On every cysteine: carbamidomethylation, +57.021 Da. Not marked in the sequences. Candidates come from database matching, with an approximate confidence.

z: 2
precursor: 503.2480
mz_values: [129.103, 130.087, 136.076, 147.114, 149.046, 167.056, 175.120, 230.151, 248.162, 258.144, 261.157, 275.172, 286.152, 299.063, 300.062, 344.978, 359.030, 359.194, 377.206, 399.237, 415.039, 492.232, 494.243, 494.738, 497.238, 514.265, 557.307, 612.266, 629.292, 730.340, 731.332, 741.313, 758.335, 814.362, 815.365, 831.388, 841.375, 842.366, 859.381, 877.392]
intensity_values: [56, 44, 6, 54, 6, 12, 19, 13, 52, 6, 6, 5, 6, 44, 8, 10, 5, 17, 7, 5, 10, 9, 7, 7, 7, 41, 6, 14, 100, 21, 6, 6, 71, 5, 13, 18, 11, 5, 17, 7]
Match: REIDDETK
Match confidence: near certain, 99%
Also possible: none close
Modified residues: none
Chemical formula: C40H68N12O18
Monoisotopic mass: 1004.4775 Da
Matched intensity: 76%
Bonds covered: 6 of 7
Observed mass: 1004.481 Da
Fragment ions: b5 = 629.292, b6 = 758.335, y1-H2O = 129.103, y1 = 147.114, y2 = 248.162, y1-NH3 = 130.087, b4 = 514.265, a6 = 730.340, a7 = 831.388, y3-H2O = 359.194, b7 = 859.381, b5-NH3 = 612.266, y2-H2O = 230.151, b7-H2O = 841.375, y4 = 492.232, precursor-NH3²⁺ = 494.738, y3 = 377.206, precursor-H2O²⁺ = 494.243, b4-NH3 = 497.238, b6-NH3 = 741.313, b2 = 286.152, b3 = 399.237

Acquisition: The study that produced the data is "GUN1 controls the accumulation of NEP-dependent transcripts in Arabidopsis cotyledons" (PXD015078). This one is from Arabidopsis thaliana. Experimental condition: strain: Col-0; genotype: wild type; material: seedlings (cotyledons); treatment: none (no lincomycin); time: 6 days after sowing; extract: soluble protein fraction. Proteolytic enzyme: trypsin. Measured on Q Exactive.